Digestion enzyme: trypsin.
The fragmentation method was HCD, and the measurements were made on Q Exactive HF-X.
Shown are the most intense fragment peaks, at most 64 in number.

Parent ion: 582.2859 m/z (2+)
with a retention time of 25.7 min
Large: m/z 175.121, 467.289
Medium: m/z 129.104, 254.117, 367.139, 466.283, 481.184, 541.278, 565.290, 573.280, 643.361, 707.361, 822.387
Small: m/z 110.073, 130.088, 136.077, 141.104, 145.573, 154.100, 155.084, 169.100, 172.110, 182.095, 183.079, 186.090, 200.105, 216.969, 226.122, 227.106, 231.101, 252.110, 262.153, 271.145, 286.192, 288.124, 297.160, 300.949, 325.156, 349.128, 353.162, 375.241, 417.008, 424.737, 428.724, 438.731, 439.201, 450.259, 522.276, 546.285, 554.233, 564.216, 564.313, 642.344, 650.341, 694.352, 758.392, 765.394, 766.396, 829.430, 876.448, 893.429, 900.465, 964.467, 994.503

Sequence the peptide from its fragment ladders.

The precursor at m/z 582.2859 with charge 2+ has a neutral mass of 1162.557 Da.

y ladder, starting at 19.018 for water plus a proton, read from the C-terminus:
y1 175.121: +156.103 = R
y2 262.153: +87.032 = S
y3 375.241: +113.088 = L/I
y4 522.276: +147.035 = M(+15.99)
y ion 650.341: +128.065 = a gap (could be Q, or A + G, in either order)
y ion 707.361: +57.020 = G
y ion 822.387: +115.026 = D
y ion 893.429: +71.042 = A
y ion 964.467: +71.038 = A
End of the y ladder to MH+: 199.10 = a gap (could be A + Q, in either order)

b series, reading in from the N-terminus, initial value a proton (1.007):
b2 200.105: +199.098 = a gap (could be A + Q, in either order)
b3 271.145: +71.040 = A

Sequence with mass gaps: [gap 199.098]AADG[gap 128.065]M(ox)LSR. Mass does not tell L from I, so L stands for either.

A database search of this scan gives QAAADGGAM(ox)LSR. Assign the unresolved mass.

Gap 199.098 -> QA (199.096)
Gap 128.065 -> GA (128.059)
The whole peptide comes to 1162.540 Da, against 1162.557 measured.

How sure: 0.99
Peak annotations: {"a2+": 172.110, "y1+": 175.121, "b2-H2O+": 182.095, "b2-NH3+": 183.079, "int(GGA)": 186.090, "b2+": 200.105, "b3-NH3+": 254.117, "y2+": 262.153, "b3+": 271.145, "b4-NH3+": 325.156, "y3+": 375.241, "b5-H2O+": 439.201, "y4+": 522.276, "b7-NH3+": 554.233, "precursor-H2O++": 573.280, "y7-CH4SO+": 643.361, "y6+": 650.341, "y7+": 707.361, "y8-CH4SO+": 758.392, "y8+": 822.387, "y9-CH4SO+": 829.430, "y9+": 893.429, "y10-CH4SO+": 900.465, "y10+": 964.467}